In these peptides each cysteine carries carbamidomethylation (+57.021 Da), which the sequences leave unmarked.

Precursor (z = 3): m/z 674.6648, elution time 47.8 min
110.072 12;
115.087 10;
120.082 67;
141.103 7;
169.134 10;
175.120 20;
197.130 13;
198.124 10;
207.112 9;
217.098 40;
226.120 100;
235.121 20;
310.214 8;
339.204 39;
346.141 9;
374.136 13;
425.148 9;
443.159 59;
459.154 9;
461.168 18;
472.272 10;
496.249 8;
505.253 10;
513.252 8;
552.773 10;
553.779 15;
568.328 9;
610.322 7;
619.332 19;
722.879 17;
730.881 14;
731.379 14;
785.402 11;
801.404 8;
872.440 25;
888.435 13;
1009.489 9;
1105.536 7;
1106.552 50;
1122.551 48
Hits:
* Q(+0.98)DFSVPQLPHSSSHWLR: 85%
* QDFSVPQLPHSSSHWLR picked at isotope +1: 5%
Either deamidation, or the instrument picked a heavier isotope.
Mods: deamidation on Q1; Monoisotopic mass: 2020.9755 Da; Precursor error: -1.5 ppm; Taxon: Homo sapiens; Stretches of unproven order: Q1-V5, P6-Q7, S12-L16
Peak assignments (top candidate): y1+ at 175.120 | y6+ at 785.402 | y7+ at 872.440 | y8+ at 1009.489 | y8++ at 505.253 | y9+ at 1106.552 | y9++ at 553.779 | y10++ at 610.322 | y12++ at 722.879 | y8-H2O++ at 496.249 | b3-H2O+ at 374.136 | b4-H2O+ at 461.168 | internal-PQL at 339.204 | imm. H at 110.072 | imm. F at 120.082

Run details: This sample is of Homo sapiens origin. The digestion used trypsin. Fragmentation | HCD.